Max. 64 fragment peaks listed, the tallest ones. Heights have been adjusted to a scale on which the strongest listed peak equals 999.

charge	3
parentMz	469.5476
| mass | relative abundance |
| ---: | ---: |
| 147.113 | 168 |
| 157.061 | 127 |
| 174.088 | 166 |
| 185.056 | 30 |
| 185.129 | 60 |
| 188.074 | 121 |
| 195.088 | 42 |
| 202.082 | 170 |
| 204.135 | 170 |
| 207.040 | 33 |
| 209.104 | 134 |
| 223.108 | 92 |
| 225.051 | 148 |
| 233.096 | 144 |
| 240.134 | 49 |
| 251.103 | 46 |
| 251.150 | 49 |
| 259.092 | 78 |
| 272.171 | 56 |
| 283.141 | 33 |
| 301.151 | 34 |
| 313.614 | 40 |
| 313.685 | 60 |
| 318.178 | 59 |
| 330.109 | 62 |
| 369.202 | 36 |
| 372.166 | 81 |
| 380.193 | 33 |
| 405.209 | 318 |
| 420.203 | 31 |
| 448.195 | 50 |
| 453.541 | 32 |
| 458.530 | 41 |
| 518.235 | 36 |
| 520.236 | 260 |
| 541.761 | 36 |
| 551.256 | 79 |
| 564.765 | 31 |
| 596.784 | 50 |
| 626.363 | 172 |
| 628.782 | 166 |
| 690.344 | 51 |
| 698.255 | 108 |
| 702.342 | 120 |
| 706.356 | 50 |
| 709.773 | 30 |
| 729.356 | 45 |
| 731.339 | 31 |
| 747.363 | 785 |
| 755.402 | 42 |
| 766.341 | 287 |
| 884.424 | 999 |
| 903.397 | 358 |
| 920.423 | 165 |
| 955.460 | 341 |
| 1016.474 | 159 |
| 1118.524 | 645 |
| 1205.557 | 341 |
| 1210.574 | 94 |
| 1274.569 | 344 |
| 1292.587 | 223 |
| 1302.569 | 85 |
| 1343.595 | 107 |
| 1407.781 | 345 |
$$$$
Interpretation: NSSYAHGGLDSNGK
ID confidence: 99%
Not ruled out: none
PTMs: none
Elemental formula: C57H87N19O23
Calculated mass: 1405.6222 Da
Explained intensity: 60%
Backbone bonds with an ion: 12 of 13
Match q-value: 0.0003
Protein: Ras GTPase-activating protein-binding protein 1 (G3bp1, P97855)
Residues: 37-50
Measured neutral mass: 1405.621 Da
Peak identities:
* 147.113 = y1
* 174.088 = a2
* 185.056 = b2-NH3
* 195.088 = HG internal
* 202.082 = b2
* 204.135 = y2
* 209.104 = AH internal
* 223.108 = SY-CO internal
* 251.103 = SY internal
* 301.151 = y3-NH3
* 318.178 = y3
* 372.166 = YAH internal
* 405.209 = y4
* 520.236 = y5
* 551.256 = y11-NH3(2+)
* 690.344 = y7
* 729.356 = y8-H2O
* 747.363 = y8
* 884.424 = y9
* 955.460 = y10
* 1118.524 = y11
* 1205.557 = y12
* 1274.569 = y13-H2O
* 1292.587 = y13

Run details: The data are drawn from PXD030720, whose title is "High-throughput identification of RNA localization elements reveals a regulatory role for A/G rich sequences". Source species: Mus musculus. The sample: material: RNA pull-down eluate from differentiated neuronal cell lysate; extract: desthiobiotinylated RNA affinity purification. The protease used was trypsin. The measurements were made on Q Exactive HF. Multiply charged fragments may be listed at their singly charged m/z, since the data were charge-deconvoluted.